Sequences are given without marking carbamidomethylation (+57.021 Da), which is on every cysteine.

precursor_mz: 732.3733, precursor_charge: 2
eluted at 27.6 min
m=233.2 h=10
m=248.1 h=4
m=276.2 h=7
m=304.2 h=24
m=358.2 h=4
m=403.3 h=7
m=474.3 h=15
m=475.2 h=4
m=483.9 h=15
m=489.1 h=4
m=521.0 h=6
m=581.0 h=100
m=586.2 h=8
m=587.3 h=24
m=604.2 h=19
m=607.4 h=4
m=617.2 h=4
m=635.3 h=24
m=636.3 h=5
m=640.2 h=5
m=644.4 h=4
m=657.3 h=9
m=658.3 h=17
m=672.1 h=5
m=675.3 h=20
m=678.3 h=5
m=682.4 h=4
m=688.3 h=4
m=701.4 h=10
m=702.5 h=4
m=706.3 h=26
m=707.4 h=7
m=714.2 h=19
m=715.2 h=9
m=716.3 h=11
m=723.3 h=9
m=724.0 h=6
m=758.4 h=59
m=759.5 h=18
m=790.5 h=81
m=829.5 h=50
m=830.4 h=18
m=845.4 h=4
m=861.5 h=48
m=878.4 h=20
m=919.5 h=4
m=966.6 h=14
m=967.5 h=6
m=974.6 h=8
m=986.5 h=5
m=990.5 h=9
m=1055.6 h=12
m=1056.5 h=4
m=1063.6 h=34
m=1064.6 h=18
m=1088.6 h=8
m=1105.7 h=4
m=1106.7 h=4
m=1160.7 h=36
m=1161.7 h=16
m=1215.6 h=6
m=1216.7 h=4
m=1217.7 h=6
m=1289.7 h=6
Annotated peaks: [(474.3, "y(4)"), (587.3, "y(5)"), (644.4, "y(6)"), (701.4, "y(7)"), (758.4, "y(8)"), (829.5, "y(9)"), (966.6, "y(10)"), (483.9, "y(10)^2"), (1063.6, "y(11)"), (1160.7, "y(12)"), (233.2, "b(2)"), (635.3, "b(6)"), (706.3, "b(7)"), (990.5, "b(11)"), (1289.7, "b(14)"), (617.2, "b(6)-H2O"), (688.3, "b(7)-H2O"), (276.2, "a(3)"), (678.3, "a(7)"), (304.2, "b(3) or y(2)"), (581.0, "y(12)^2 or b(13)^2"), (723.3, "p-H2O^2"), (475.2, "y(4) iso1"), (636.3, "b(6) iso1"), (702.5, "y(7) iso1"), (707.4, "b(7) iso1"), (759.5, "y(8) iso1"), (830.4, "y(9) iso1"), (967.5, "y(10) iso1"), (1064.6, "y(11) iso1"), (1161.7, "y(12) iso1")]
Best match: (fo)-FGAPPHAGGGIGLER (strong)
Chemical formula: C65H98N20O19
Mass error: +0.2 ppm
Explained intensity: 61%
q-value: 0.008
Protein's organism: Homo sapiens
Observed mass: 1462.732 Da
Residues the ladder does not order: F1-G2, G12-E14

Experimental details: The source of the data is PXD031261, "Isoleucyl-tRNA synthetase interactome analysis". Sample from Homo sapiens. Anti-Flag M2 affinity purification from transiently transfected HEK293T lysates, Flag peptide elution, SDS-PAGE, in-gel trypsin digestion; EASY-nLC 1200 with PepMap C18 column coupled to Orbitrap Fusion Lumos; SEQUEST search. Protease for the digest: trypsin. Instrument and fragmentation method: Orbitrap Fusion Lumos, CID. Fragment tolerance: 0.5 m/z.